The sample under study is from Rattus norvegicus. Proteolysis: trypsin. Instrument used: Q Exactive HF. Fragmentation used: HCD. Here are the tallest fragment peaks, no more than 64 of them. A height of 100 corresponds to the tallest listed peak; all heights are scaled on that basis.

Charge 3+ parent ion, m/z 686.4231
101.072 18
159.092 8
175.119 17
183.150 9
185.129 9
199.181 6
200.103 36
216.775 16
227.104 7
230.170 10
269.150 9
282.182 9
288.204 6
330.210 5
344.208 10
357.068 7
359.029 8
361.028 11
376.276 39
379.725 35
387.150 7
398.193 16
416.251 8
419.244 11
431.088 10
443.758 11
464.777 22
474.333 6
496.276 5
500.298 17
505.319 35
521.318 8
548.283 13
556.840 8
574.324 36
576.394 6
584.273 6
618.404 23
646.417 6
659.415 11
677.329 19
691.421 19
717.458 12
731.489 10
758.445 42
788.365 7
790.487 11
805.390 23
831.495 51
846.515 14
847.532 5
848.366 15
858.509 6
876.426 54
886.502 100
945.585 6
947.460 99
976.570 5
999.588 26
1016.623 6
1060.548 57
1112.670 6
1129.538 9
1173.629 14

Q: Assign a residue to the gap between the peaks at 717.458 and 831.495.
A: The residue matching the gap of 114.037 is asparagine (N), residue mass 114.043.

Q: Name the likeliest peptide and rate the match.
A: (+229.16)-VFIGANPLAVDLLEK(+229.16), secure

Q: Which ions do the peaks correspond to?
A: 230.170: cleaved tag; 282.182: int PLA; 376.276: y1; 496.276: int PLAVD; 500.298: y7-NH3^2; 505.319: y2; 556.840: y8-NH3^2; 618.404: y3; 646.417: b4; 717.458: b5; 731.489: y4; 831.495: b6; 846.515: y5; 945.585: y6; 999.588: y7-NH3; 1016.623: y7; 1112.670: b9

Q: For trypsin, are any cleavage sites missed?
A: No, none.

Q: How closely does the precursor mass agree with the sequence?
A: The error is +6.6 ppm relative to the theoretical m/z of 686.4185.